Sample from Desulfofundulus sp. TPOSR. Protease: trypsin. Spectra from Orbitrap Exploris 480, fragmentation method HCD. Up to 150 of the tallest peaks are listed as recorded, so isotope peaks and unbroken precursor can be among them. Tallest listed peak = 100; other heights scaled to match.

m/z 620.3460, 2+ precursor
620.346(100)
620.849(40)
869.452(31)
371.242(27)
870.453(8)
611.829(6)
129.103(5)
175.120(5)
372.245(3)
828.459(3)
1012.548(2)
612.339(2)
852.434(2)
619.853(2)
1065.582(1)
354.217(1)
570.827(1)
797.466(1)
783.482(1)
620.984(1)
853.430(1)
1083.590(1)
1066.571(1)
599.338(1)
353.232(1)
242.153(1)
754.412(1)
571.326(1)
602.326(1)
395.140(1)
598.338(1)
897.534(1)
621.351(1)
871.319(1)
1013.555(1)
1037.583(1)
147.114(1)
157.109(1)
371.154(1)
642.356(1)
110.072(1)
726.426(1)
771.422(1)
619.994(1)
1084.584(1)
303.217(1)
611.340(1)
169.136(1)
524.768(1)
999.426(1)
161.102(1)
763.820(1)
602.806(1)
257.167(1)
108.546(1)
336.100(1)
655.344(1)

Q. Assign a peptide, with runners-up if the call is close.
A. RAIQEGVDPVR (confidence 99%)

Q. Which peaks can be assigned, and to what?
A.
157.109  y1-H2O
175.120  y1
242.153  internal IQ
353.232  y3-H2O
354.217  y3-NH3
371.242  y3
372.245  y3 M+1
524.768  b10-NH3²⁺
598.338  b5
611.340  precursor-H2O²⁺
611.829  precursor-NH3²⁺
620.346  precursor²⁺
620.849  precursor²⁺ M+1
621.351  precursor²⁺ M+2
642.356  y6
655.344  b6
726.426  a7
754.412  b7
852.434  b8-NH3
853.430  b8-NH3 M+1
869.452  b8
870.453  b8 M+1
1012.548  y9
1013.555  y9 M+1
1037.583  a10
1065.582  b10
1066.571  y10-NH3
1083.590  y10
1084.584  y10 M+1

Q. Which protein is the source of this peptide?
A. Adenine deaminase (ade, A0A1M6IH43, Desulfofundulus thermosubterraneus), residues 307 to 317.

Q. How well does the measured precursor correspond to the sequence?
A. Taking 620.3438 as the calculated m/z, the error equals +3.5 ppm.

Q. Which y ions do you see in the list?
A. y1, y3, y6, y9 and y10.